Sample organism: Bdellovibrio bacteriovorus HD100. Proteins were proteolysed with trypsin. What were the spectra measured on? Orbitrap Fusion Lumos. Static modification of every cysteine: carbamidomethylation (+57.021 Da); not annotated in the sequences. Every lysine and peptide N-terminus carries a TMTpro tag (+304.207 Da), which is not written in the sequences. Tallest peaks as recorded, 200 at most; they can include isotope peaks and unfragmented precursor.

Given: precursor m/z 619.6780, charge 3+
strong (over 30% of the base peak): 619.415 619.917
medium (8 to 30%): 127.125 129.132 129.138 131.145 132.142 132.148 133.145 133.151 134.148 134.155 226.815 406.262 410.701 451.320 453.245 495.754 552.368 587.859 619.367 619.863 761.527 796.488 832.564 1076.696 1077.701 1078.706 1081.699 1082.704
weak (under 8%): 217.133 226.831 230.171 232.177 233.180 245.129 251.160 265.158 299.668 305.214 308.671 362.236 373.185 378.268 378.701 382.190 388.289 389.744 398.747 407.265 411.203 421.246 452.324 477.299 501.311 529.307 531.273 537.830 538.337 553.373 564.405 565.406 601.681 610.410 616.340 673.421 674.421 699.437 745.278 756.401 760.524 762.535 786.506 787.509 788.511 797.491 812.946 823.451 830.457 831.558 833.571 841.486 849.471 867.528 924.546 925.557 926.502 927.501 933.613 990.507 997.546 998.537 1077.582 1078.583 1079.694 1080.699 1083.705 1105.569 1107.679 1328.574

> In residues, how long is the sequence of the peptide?
12 residues long.

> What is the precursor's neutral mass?
1856.012 Da = 3 × (m/z − 1.00728).

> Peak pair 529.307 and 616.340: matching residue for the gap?
The gap comes to 87.033. The residue that fits is serine (S), residue mass 87.032.

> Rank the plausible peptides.
SHSM[Oxidation]GIGAPFTK [99%]

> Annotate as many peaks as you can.
tag reporter (127.125), tag reporter (129.132), tag reporter (129.138), tag reporter (131.145), tag reporter (132.142), tag reporter (132.148), tag reporter (133.145), tag reporter (133.151), tag reporter (134.148), tag reporter (134.155), b2^2 (265.158), b3-18^2 (299.668), tag ion (305.214), b3^2 (308.671), b4-18^2 (373.185), b4^2 (382.190), y4-18^2 (389.744), y4^2 (398.747), b5^2 (410.701), b5^2 M+1 (411.203), y1 (451.320), y1 M+1 (452.324), b7^2 (495.754), a2 (501.311), b2 (529.307), b8^2 (531.273), y2 (552.368), y2 M+1 (553.373), b3 (616.340), y3 (699.437), b5-64 (756.401), y4 (796.488), y4 M+1 (797.491), y5 (867.528), y6 (924.546), y6 M+1 (925.557), b7-64 (926.502), b7-64 M+1 (927.501), b7 (990.507)

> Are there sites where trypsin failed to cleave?
No site was missed.

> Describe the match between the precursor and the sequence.
We calculate m/z 619.6777, so the error is +0.5 ppm.

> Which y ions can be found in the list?
y1, y2, y3, y4, y5 and y6.